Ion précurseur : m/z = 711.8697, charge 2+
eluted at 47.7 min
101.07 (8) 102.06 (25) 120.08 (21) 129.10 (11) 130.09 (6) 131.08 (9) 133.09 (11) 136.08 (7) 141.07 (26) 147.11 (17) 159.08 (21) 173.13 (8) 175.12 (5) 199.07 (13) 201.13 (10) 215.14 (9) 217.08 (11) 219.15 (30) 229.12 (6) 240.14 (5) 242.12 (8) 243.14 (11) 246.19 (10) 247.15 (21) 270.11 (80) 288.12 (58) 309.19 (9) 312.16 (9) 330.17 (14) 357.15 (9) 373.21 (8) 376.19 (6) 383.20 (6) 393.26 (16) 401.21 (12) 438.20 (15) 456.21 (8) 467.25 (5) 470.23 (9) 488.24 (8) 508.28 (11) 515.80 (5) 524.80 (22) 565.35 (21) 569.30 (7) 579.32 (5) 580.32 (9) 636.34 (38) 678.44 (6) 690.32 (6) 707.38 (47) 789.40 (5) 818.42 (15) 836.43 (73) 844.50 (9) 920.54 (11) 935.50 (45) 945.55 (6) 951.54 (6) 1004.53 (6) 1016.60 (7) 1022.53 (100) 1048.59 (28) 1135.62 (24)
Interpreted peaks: [(147.11, "y1 +K"), (246.19, "y2 +V"), (393.26, "y3 +F"), (508.28, "y4 +D"), (579.32, "y5 +A"), (636.34, "y6 +G"), (707.38, "y7 +A"), (836.43, "y8 +E"), (935.50, "y9 +V"), (1022.53, "y10 +S"), (1135.62, "y11 +L"), (159.08, "b2 +AS"), (288.12, "b3 +E"), (401.21, "b4 +L"), (488.24, "b5 +S"), (129.10, "y1-H2O"), (130.09, "y1-NH3"), (818.42, "y8-H2O"), (141.07, "b2-H2O"), (270.11, "b3-H2O"), (383.20, "b4-H2O"), (470.23, "b5-H2O"), (569.30, "b6-H2O"), (131.08, "a2"), (373.21, "a4"), (173.13, "internal-LS-CO"), (199.07, "internal-SE-H2O"), (201.13, "internal-LS"), (215.14, "internal-EL-CO"), (217.08, "internal-SE"), (219.15, "internal-FV-CO"), (229.12, "internal-VE"), (243.14, "internal-EL"), (247.15, "internal-FV"), (312.16, "internal-SEL-H2O"), (330.17, "internal-SEL"), (102.06, "immonium E"), (120.08, "immonium F")]
Best candidate: ASELSVEAGADFVK (confidence 0.99)
PTMs: none | Formula: C62H99N15O23 | Error: +14.8 ppm | Share of listed intensity explained: 78% | Backbone bonds with an ion: 12 of 13 | From protein: Deoxyribose-phosphate aldolase (deoC, A0AAW8RDN6) | Position in protein: 139-152 | Measured neutral mass: 1421.725 Da | Residues the ladder does not order: A1-S2

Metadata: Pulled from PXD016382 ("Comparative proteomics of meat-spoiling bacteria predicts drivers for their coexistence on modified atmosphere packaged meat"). Recorded for this sample: material: bacterial cells; medium: meat simulation medium; time: exponential growth phase. Protein cleavage by trypsin. The instrument in this experiment was Q Exactive HF-X; ions were fragmented by HCD.